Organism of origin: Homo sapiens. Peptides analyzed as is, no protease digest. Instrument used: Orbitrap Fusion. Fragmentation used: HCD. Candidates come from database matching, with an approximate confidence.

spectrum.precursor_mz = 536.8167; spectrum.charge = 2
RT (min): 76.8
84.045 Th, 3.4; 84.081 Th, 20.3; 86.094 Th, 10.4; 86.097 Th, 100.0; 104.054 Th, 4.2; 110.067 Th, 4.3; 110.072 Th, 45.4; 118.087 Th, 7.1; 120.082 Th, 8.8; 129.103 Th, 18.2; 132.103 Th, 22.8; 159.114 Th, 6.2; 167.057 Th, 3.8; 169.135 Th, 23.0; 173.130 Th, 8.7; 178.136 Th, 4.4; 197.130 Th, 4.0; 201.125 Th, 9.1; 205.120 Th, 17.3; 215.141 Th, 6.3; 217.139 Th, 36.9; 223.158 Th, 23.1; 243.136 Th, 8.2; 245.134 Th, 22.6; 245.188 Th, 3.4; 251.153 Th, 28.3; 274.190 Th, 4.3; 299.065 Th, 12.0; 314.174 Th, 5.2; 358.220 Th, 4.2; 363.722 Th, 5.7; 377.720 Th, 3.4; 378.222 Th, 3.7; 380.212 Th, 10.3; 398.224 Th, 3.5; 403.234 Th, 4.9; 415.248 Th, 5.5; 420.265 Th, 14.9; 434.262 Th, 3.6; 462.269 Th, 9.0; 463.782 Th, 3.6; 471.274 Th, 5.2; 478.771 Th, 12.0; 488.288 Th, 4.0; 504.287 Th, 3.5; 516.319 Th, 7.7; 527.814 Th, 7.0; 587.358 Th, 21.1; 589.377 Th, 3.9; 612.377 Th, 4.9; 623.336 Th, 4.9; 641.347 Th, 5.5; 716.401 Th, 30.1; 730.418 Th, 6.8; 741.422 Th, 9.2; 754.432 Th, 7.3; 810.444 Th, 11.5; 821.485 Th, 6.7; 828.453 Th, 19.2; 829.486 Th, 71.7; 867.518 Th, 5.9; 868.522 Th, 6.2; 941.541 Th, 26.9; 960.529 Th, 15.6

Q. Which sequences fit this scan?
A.
- KLQELESLI | probable, 95%

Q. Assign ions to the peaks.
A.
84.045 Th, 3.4 [E-H2O immonium]; 84.081 Th, 20.3 [K-NH3 immonium]; 86.094 Th, 10.4 [unknown]; 86.097 Th, 100.0 [L/I immonium]; 104.054 Th, 4.2 [unknown]; 110.067 Th, 4.3 [unknown]; 110.072 Th, 45.4 [unknown]; 118.087 Th, 7.1 [unknown]; 120.082 Th, 8.8 [unknown]; 129.103 Th, 18.2 [unknown]; 132.103 Th, 22.8 [y1]; 159.114 Th, 6.2 [unknown]; 167.057 Th, 3.8 [unknown]; 169.135 Th, 23.0 [unknown]; 173.130 Th, 8.7 [unknown]; 178.136 Th, 4.4 [unknown]; 197.130 Th, 4.0 [unknown]; 201.125 Th, 9.1 [unknown]; 205.120 Th, 17.3 [unknown]; 215.141 Th, 6.3 [unknown]; 217.139 Th, 36.9 [unknown]; 223.158 Th, 23.1 [unknown]; 243.136 Th, 8.2 [unknown]; 245.134 Th, 22.6 [unknown]; 245.188 Th, 3.4 [y2]; 251.153 Th, 28.3 [unknown]; 274.190 Th, 4.3 [unknown]; 299.065 Th, 12.0 [unknown]; 314.174 Th, 5.2 [unknown]; 358.220 Th, 4.2 [unknown]; 363.722 Th, 5.7 [unknown]; 377.720 Th, 3.4 [unknown]; 378.222 Th, 3.7 [unknown]; 380.212 Th, 10.3 [unknown]; 398.224 Th, 3.5 [unknown]; 403.234 Th, 4.9 [unknown]; 415.248 Th, 5.5 [unknown]; 420.265 Th, 14.9 [unknown]; 434.262 Th, 3.6 [unknown]; 462.269 Th, 9.0 [b8-H2O 2+]; 463.782 Th, 3.6 [unknown]; 471.274 Th, 5.2 [b8 2+]; 478.771 Th, 12.0 [unknown]; 488.288 Th, 4.0 [unknown]; 504.287 Th, 3.5 [unknown]; 516.319 Th, 7.7 [unknown]; 527.814 Th, 7.0 [parent-H2O 2+]; 587.358 Th, 21.1 [unknown]; 589.377 Th, 3.9 [unknown]; 612.377 Th, 4.9 [b5]; 623.336 Th, 4.9 [unknown]; 641.347 Th, 5.5 [unknown]; 716.401 Th, 30.1 [unknown]; 730.418 Th, 6.8 [unknown]; 741.422 Th, 9.2 [b6]; 754.432 Th, 7.3 [unknown]; 810.444 Th, 11.5 [b7-H2O]; 821.485 Th, 6.7 [unknown]; 828.453 Th, 19.2 [b7]; 829.486 Th, 71.7 [unknown]; 867.518 Th, 5.9 [unknown]; 868.522 Th, 6.2 [unknown]; 941.541 Th, 26.9 [b8]; 960.529 Th, 15.6 [unknown]
Apparently also in the isolation window: IMLEALERV (2+, m/z 537.31): y1 118.087, b2 245.134, y2 274.190, b3 358.220, y3 403.234, y4 516.319, y5 587.358, y6 716.401, y7 829.486, y8 960.529